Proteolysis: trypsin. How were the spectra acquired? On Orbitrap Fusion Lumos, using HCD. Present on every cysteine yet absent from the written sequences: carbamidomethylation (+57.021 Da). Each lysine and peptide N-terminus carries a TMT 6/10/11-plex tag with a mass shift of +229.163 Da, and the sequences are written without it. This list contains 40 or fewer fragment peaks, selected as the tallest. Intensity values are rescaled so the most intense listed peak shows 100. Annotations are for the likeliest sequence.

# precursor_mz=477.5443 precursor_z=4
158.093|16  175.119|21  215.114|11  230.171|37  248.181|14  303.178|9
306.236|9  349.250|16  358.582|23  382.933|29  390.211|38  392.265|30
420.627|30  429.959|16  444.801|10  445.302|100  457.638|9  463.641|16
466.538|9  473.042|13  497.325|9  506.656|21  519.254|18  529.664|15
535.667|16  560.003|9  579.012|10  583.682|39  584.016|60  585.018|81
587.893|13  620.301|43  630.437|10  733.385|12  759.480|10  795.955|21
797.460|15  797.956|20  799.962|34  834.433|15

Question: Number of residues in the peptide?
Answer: 11 amino acid residues.

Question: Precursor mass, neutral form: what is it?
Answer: Take the m/z, subtract 1.00728, multiply what remains by 4, and you get 1906.148 Da.

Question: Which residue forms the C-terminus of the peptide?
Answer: Arginine (R)

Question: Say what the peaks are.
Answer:
* 158.093 = y1-NH3
* 175.119 = y1
* 215.114 = y2-NH3
* 230.171 = tag ion
* 303.178 = y3
* 358.582 = b3^3
* 390.211 = y4
* 392.265 = b4^3
* 429.959 = b5^3
* 463.641 = b6^3
* 473.042 = p-H2O^4
* 506.656 = b7^3
* 519.254 = y5
* 535.667 = b8^3
* 587.893 = b4^2
* 620.301 = y6
* 733.385 = y7
* 759.480 = b7^2
* 834.433 = y8

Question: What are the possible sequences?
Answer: KKETITESAGR
Est. probability: 99%

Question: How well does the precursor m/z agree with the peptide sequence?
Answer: Theoretical m/z = 477.5437, thus error = +1.3 ppm.

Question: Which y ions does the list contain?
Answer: y1, y3, y4, y5, y6, y7 and y8.

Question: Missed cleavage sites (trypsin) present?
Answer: Total missed: 2 (after K1 and K2).